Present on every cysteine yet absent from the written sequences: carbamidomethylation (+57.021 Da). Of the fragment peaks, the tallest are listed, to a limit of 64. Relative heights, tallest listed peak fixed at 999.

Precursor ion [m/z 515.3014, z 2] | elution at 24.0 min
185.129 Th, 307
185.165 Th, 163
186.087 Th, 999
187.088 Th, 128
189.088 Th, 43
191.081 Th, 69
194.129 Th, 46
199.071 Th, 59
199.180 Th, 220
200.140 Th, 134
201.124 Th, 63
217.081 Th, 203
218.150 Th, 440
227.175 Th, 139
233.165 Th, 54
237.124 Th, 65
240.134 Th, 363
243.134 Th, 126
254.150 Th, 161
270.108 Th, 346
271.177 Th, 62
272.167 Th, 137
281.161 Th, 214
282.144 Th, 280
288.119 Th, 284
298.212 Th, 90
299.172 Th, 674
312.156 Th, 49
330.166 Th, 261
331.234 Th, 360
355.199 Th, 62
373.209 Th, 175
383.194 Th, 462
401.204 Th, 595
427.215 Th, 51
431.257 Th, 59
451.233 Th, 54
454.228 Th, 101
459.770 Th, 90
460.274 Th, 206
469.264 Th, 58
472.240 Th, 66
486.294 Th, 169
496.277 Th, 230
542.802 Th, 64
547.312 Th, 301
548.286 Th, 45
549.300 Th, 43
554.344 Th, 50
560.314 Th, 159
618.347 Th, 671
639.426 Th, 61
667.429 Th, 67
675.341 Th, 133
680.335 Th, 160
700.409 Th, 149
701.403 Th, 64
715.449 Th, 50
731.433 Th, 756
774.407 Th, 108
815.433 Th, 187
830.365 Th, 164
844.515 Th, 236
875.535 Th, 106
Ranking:
  GQLSLAEIAK (moderate)
  GQLLSAEIAK (very weak)
The order of two neighbouring residues is in doubt.
Measured neutral mass: 1028.588 Da
Annotated peaks (best match):
* 218.150 = y2+
* 331.234 = y3+
* 460.274 = y4+
* 731.433 = y7+
* 844.515 = y8+
* 186.087 = b2+
* 299.172 = b3+
* 200.140 = y2-H2O+
* 201.124 = y2-NH3+
* 281.161 = b3-H2O+
* 282.144 = b3-NH3+
* 271.177 = a3+
* 401.204 = internal-SLAE

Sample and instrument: Sample conditions: organism: Escherichia coli prey with Bdellovibrio bacteriovorus predator; strain: B. bacteriovorus HD100 Δbd0875 on E. coli S17-1; material: empty bdelloplasts enriched by Percoll gradient; genotype: predator deletion of bd0875 (MIDAS adhesin). Protein cleavage by trypsin. Instrument = Q Exactive; fragmentation = HCD.